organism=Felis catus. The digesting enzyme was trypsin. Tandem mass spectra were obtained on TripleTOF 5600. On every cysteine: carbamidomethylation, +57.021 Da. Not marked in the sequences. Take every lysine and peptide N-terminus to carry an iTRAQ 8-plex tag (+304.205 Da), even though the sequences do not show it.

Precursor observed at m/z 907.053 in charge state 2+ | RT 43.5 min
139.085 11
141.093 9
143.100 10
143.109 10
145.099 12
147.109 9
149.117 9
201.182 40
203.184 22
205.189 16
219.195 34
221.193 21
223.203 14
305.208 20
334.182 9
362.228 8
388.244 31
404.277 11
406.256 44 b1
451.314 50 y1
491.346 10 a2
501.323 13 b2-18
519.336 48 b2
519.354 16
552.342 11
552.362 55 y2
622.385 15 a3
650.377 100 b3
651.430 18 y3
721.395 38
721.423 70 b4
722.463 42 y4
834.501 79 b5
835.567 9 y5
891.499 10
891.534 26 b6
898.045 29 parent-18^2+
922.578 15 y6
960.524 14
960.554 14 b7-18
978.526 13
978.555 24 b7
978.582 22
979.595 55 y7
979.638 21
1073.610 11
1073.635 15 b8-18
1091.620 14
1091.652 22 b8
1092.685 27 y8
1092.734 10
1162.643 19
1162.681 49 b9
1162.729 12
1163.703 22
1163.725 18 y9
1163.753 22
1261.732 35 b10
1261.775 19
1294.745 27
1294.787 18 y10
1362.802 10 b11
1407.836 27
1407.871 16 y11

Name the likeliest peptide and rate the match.
TLMALGSLAVTK
Confidence: 99%

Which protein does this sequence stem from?
Transgelin (TAGLN, A0ABI8ADB1), residues 158 to 169.